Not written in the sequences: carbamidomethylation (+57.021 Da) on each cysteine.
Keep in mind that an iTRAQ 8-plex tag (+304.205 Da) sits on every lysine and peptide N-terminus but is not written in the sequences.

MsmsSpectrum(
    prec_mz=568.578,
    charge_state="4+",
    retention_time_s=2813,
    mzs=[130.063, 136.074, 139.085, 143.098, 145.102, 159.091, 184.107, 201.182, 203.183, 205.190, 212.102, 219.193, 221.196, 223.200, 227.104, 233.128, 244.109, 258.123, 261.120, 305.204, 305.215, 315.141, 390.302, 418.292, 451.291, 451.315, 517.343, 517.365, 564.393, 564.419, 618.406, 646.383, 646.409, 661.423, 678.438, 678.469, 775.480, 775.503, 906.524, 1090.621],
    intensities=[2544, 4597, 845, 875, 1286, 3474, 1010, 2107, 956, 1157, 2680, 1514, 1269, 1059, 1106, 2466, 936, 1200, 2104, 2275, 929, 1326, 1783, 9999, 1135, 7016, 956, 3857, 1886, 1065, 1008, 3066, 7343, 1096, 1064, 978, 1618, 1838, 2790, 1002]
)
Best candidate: IVEPYIAWGYPNLK
Est. probability: 99%
Modified residues: only the fixed ones
Chemical formula: C96[13C]14H167N23[15N]2O26
Explained intensity: 67%
Protein: Large ribosomal subunit protein uL30 (RPL7, A0ABI7W764)
Neutral mass: 2270.283 Da
Residues whose order the peaks leave open: P4-Y5, I6-Y10
Peak labels: y1 at 451.315 | y2 at 564.393 | y3 at 678.438 | y4 at 775.503 | b1 at 418.292 | b2 at 517.365 | b3 at 646.409 | b5 at 906.524 | y3-NH3 at 661.423 | a1 at 390.302 | a3 at 618.406 | int(PN-CO) at 184.107 | int(PN) at 212.102 | int(PY-CO) at 233.128 | int(WG) at 244.109 | int(AW) at 258.123 | int(PY) at 261.120 | imm. Y at 136.074 | imm. W at 159.091

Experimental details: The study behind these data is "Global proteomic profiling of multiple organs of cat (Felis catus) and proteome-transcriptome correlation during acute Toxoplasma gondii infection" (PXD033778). The sample is from Felis catus. Recorded for this sample: time: 7 days post-infection. Protease used: trypsin. Run on TripleTOF 5600.